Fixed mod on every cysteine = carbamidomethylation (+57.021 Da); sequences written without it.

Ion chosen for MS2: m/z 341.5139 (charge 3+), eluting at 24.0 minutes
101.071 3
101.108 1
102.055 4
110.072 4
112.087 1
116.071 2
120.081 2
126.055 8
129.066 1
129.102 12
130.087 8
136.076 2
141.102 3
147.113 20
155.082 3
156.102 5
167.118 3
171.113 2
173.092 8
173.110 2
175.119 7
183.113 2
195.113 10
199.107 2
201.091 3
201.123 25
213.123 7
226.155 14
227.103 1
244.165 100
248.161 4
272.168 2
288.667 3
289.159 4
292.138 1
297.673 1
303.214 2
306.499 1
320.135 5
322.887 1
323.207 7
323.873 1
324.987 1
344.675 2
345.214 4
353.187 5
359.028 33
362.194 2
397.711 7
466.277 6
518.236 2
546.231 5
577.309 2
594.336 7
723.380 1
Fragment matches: immonium Q (101.071), immonium K (101.108), immonium E (102.055), immonium R-NH3 (112.087), immonium Y (136.076), y1 (175.119), a2 (201.123), y4-NH3^2 (289.159), y4^2 (297.673), y2 (303.214), y5-H2O^2 (353.187), y5^2 (362.194), y6^2 (397.711), y3 (466.277), y4-NH3 (577.309), y4 (594.336), y5 (723.380)
Hits:
1. DIAEQYKR, probability 99%
Elemental formula: C44H71N13O15; Error: +0.6 ppm; Intensity explained: 21%; Cleavages seen: 6 of 7; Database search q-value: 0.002; Order not shown by the fragments: D1-I2

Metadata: The sample was digested using trypsin. Run on Q Exactive HF, fragmented with HCD.